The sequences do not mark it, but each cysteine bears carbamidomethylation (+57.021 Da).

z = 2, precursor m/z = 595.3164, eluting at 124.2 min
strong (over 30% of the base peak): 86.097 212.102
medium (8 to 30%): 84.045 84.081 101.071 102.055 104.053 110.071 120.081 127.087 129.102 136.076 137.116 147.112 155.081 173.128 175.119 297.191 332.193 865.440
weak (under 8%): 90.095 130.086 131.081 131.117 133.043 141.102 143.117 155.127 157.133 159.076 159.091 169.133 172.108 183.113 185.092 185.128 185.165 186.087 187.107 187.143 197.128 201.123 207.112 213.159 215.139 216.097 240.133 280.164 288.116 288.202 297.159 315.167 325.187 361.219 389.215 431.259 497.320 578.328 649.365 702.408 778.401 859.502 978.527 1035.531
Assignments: y1 at 147.112 | y3 at 332.193 | y4 at 431.259 | y5 at 578.328 | y6 at 649.365 | y7 at 778.401 | y8 at 865.440 | y9 at 978.527 | b2 at 155.081 | b3 at 212.102 | b4 at 325.187 | y1-H2O at 129.102 | y1-NH3 at 130.086 | y3-NH3 at 315.167 | a2 at 127.087 | a4 at 297.191 | int(LS-CO) at 173.128 | int(LS-H2O) at 183.113 | int(GQ) at 186.087 | int(LS) at 201.123 | int(SQ[+0.9840]A) at 288.116 | imm. Q-NH3 at 84.045 | imm. K-NH3 at 84.081 | imm. L/I at 86.097 | imm. Q at 101.071 | imm. F at 120.081
Match: GPGLSQ[+0.9840]AFVGQK
Assignment confidence: 99%
Elemental formula: C53H84N14O17 | Error: +3.7 ppm | Share of listed intensity explained: 68% | Bond coverage: 9 of 11 | Order not shown by the fragments: G1-P2, G10-Q11

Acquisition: The sample analysed here came from Homo sapiens. Experimental condition: method: SILAC spike-in standard, Q Exactive LC-MS/MS. Digestion enzyme: trypsin. Fragmentation by HCD.